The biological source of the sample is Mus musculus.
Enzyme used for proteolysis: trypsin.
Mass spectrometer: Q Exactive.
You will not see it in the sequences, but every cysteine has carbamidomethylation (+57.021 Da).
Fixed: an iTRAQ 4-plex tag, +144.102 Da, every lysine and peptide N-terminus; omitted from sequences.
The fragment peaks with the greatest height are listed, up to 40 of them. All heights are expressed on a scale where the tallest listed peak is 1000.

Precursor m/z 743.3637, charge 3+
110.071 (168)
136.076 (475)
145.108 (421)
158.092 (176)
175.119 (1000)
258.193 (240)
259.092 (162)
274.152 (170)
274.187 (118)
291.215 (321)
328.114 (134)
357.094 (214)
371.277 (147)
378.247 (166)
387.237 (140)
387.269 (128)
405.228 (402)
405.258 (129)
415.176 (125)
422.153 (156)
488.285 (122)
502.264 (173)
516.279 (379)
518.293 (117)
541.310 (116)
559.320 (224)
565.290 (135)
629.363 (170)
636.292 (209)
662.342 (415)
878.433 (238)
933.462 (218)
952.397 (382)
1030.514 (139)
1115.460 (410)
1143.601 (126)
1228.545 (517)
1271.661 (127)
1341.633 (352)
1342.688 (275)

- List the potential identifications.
  EIEIDYTGTEPSSPCNK
Reliability: high, 90%

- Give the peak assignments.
  immonium Y at 136.076, intact tag at 145.108, b1 at 274.152, y1-NH3 at 274.187, y1 at 291.215, b2 at 387.237, y2 at 405.258, a3 at 488.285, b3 at 516.279, y3 at 565.290, b4 at 629.363, y4 at 662.342, y7 at 933.462

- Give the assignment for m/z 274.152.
  It is b1 at m/z 274.152: the first residue (E), charge 1+.

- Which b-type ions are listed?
  b1, b2, b3 and b4.

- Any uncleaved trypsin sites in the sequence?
  Missed cleavages: none.